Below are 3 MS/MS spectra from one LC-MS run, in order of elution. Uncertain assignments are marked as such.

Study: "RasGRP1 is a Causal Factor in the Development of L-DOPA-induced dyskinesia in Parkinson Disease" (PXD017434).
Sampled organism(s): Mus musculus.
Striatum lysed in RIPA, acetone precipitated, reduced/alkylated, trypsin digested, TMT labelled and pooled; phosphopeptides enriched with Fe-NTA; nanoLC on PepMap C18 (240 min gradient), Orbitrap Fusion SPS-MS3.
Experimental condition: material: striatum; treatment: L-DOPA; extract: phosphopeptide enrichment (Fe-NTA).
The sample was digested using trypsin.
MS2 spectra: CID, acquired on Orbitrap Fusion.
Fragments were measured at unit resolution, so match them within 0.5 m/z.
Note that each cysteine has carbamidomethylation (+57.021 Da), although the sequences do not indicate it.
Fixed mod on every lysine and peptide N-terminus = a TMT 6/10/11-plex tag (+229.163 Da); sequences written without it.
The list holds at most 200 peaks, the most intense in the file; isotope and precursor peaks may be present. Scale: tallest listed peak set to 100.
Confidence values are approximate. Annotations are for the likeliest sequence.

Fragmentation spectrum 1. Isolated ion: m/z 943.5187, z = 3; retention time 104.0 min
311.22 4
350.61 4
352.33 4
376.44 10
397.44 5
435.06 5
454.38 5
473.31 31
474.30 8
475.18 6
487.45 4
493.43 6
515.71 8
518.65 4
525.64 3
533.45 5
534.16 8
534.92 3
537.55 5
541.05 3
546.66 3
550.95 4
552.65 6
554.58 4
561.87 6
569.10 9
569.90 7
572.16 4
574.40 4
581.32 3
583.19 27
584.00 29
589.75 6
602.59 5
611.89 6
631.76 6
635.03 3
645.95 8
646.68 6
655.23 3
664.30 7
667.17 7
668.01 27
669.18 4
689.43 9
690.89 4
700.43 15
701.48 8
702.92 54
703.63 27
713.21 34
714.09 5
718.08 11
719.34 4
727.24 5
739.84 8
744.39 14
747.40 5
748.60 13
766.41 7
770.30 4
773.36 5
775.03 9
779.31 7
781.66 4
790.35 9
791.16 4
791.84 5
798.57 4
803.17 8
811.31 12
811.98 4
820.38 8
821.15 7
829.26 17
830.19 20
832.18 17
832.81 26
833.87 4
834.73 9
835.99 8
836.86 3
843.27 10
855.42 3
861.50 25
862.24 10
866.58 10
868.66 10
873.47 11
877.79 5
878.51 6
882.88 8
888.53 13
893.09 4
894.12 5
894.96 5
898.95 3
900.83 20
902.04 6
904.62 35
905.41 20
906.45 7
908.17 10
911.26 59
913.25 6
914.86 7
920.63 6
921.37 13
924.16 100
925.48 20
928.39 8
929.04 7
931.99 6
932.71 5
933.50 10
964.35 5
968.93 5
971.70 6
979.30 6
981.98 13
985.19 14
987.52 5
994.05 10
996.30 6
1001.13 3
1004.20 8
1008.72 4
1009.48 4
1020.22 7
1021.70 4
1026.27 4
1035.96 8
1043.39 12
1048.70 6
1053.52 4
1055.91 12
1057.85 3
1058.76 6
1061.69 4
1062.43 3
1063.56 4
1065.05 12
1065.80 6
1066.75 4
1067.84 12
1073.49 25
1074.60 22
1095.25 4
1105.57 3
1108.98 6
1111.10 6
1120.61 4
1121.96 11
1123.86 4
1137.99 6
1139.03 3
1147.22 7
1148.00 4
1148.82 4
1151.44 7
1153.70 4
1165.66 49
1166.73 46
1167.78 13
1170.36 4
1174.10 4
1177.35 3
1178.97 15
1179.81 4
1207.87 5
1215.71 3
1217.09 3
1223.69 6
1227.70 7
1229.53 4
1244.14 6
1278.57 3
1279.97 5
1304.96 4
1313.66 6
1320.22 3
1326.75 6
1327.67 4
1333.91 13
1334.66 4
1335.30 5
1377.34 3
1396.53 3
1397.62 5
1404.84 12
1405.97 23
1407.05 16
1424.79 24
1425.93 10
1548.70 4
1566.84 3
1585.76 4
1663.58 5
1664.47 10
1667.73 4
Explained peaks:
376.44 → y1
473.31 → y2
689.43 → y4
790.35 → y5
861.50 → y6
1073.49 → y8
1424.79 → y11
713.21 → y11^2
748.60 → y12^2
1566.84 → y13
700.43 → b2
868.66 → b4
534.16 → b6^2
1165.66 → b7
1333.91 → b9
1404.84 → b10
702.92 → b10^2
1178.97 → b19^2
775.03 → y13-H2O^2
1021.70 → b17-H3PO4^2
832.81 → y14^2 or y15-H3PO4^2
1065.05 → y19^2 or b18-H3PO4^2
911.26 → parent-H3PO4^3
474.30 → y2 13C
701.48 → b2 13C
791.16 → y5 13C
1166.73 → b7 13C
1425.93 → y11 13C
Putative peptide: LKPAPTVPAAPSS[Phospho]PDATSEPK - 0.90 / LKPAPTVPAAPS[Phospho]SPDATSEPK - 0.10
Positional isomers that this scan does not fully resolve.

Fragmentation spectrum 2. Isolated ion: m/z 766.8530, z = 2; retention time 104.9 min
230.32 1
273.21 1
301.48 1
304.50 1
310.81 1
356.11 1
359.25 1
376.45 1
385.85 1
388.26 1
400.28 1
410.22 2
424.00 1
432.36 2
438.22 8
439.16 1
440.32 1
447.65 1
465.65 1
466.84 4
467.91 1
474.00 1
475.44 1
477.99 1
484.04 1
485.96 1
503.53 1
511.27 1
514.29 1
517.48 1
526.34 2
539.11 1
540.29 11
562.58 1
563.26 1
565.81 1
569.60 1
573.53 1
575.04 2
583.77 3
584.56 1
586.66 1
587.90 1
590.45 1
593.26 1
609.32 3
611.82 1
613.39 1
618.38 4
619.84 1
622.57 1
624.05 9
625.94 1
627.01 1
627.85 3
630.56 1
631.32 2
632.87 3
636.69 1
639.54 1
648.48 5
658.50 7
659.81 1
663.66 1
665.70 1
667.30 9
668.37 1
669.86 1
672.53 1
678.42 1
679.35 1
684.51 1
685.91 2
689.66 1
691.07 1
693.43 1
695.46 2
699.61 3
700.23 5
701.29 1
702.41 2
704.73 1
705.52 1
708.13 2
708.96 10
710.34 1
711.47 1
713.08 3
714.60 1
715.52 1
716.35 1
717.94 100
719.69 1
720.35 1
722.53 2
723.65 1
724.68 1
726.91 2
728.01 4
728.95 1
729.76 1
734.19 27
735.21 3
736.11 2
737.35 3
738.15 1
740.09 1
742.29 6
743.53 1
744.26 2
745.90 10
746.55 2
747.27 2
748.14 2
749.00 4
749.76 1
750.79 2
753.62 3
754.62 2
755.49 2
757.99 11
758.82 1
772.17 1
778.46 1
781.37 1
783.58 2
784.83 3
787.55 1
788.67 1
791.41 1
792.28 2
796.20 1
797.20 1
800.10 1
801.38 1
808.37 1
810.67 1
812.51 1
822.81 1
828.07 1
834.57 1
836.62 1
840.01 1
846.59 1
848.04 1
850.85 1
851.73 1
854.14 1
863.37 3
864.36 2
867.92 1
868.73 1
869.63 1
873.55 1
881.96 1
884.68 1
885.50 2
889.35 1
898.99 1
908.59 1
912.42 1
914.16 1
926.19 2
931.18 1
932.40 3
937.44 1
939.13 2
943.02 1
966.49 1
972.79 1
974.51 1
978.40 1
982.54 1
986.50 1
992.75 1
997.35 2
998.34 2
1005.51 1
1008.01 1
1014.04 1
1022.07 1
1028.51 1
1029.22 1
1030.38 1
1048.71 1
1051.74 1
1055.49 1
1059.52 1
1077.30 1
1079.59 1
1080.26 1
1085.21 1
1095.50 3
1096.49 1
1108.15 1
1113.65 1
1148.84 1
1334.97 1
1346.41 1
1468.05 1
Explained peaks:
1095.50 → y9
438.22 → b2
648.48 → b4
863.37 → b6
700.23 → y6-H3PO4
997.35 → y9-H3PO4
932.40 → b7-H3PO4
466.84 → b7-H3PO4^2
540.29 → b8-H3PO4^2
583.77 → b9-H3PO4^2
624.05 → b9-H2O^2
667.30 → b10-H2O^2
717.94 → parent-H3PO4^2
757.99 → parent-H2O^2
439.16 → b2 13C
701.29 → y6-H3PO4 13C
864.36 → b6 13C
998.34 → y9-H3PO4 13C
1096.49 → y9 13C
Putative peptide: AHPLSQS[Phospho]FSSY - 0.95

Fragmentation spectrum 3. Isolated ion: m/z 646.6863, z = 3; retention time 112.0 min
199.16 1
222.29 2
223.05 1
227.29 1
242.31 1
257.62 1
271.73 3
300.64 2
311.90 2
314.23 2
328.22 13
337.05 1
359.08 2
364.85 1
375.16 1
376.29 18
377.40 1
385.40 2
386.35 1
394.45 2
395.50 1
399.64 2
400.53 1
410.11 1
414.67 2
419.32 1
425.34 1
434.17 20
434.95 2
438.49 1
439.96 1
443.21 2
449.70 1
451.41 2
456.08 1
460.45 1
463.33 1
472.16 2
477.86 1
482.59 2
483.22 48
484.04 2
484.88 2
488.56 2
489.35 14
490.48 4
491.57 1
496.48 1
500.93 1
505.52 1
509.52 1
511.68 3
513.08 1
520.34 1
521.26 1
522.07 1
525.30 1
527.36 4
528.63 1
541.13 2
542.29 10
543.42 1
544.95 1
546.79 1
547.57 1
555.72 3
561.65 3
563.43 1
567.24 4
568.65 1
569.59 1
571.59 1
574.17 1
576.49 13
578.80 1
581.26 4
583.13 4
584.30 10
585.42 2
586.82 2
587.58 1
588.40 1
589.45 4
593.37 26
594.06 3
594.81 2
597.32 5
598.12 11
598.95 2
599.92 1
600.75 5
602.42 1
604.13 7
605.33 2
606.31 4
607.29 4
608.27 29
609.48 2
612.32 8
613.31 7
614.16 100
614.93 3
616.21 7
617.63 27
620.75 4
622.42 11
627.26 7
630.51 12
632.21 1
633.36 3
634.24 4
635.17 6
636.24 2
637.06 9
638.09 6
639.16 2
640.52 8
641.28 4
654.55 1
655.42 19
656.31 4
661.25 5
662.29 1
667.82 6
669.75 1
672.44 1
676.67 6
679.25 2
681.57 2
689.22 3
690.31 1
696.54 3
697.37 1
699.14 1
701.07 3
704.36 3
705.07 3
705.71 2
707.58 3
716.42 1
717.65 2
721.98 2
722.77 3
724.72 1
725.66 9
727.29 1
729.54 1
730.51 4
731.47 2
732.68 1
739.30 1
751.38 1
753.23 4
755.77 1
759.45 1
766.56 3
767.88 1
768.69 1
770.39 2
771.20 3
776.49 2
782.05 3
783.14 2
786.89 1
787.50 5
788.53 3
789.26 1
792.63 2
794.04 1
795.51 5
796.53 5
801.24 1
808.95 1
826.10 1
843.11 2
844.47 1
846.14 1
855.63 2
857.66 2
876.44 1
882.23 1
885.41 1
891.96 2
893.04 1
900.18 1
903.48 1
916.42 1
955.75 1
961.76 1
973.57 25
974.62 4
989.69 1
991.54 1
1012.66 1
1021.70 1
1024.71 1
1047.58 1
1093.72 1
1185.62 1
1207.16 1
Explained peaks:
376.29 → y1
489.35 → y2
617.63 → y3
730.51 → y4
787.50 → y5
973.57 → y7
593.37 → y9^2
483.22 → b6^2
576.49 → b8^2
725.66 → b11^2
782.05 → b12^2
584.30 → y9-H2O^2
542.29 → b3-H3PO4
271.73 → b3-H3PO4^2
655.42 → b4-H3PO4
328.22 → b4-H3PO4^2
434.17 → b6-H3PO4^2
527.36 → b8-H3PO4^2
555.72 → b9-H3PO4^2
614.16 → parent-H3PO4^3
377.40 → y1 13C
490.48 → y2 13C
543.42 → b3-H3PO4 13C
656.31 → b4-H3PO4 13C
731.47 → y4 13C
788.53 → y5 13C
974.62 → y7 13C
Putative peptide: RS[Phospho]SLPN[Deamidated]GEGLQLK - 0.70